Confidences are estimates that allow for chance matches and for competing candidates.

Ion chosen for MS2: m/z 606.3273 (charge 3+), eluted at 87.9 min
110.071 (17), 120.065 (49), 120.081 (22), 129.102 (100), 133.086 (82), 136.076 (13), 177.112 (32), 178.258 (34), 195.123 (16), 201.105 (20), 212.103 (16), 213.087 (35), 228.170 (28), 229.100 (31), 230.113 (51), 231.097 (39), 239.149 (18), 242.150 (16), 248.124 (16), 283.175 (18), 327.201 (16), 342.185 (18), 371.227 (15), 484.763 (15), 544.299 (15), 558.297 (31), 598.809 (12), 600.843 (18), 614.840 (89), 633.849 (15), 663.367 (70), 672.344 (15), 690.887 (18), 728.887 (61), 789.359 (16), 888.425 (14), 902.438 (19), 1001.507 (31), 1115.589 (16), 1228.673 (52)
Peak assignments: imm. H at 110.071, y1 at 120.065, imm. F at 120.081, PM-CO internal at 201.105, b2 at 228.170, PM internal at 229.100, y2-H2O at 230.113, y2-NH3 at 231.097, LQ internal at 242.150, y2 at 248.124, LPM internal at 342.185, b8 2+ at 484.763, b9 2+ at 558.297, b10 2+ at 614.840, b11 2+ at 663.367, b12 2+ at 728.887, b9 at 1115.589, b10 at 1228.673
Candidate: VKVLDFEHFLPMLQT 0.99
Modified residues: none
Elemental formula: C86H133N19O22S
Monoisotopic mass: 1815.9593 Da
Precursor mass error: +0.4 ppm
Bond coverage: 8 of 14
Source protein: Myosin light polypeptide 6 (MYL6, P60660)
Position in protein: 62-76
Precursor neutral mass: 1815.960 Da
Residues whose order the peaks leave open: V1-K2, V3-H8

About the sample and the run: The sample originates from Homo sapiens. The sample: material: brain tumor tissue; clinical group: medulloblastoma; extract: HLA class II immunoprecipitation (Tü39 and L243). Proteolytic digestion was not part of the sample preparation. Acquired on Orbitrap Fusion Lumos with HCD.